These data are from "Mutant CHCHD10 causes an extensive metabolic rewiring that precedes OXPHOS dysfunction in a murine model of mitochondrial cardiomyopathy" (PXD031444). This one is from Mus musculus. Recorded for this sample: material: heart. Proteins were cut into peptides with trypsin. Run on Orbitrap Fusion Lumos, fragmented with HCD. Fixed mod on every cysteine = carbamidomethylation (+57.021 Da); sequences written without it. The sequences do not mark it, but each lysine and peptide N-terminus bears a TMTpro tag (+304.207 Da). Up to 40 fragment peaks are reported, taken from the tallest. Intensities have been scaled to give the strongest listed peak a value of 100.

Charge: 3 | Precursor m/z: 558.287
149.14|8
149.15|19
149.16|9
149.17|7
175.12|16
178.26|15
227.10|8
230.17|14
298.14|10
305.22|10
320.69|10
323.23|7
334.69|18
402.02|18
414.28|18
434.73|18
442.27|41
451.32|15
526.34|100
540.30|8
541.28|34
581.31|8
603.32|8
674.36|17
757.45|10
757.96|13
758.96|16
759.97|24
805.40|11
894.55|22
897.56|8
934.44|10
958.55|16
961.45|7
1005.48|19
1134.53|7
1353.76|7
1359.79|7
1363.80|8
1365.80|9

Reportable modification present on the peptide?
Modifications to report: none.

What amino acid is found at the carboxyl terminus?
R, that is, arginine.

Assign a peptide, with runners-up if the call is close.
HPEAEMAQNSVR - 99%

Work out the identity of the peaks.
442.27  b1
1005.48  y9
334.69  b3^2+
414.28  a1
434.73  b5^2+
674.36  y6
175.12  y1
805.40  y7
934.44  y8
305.22  cleaved tag
298.14  int PEA
603.32  y5
1134.53  y10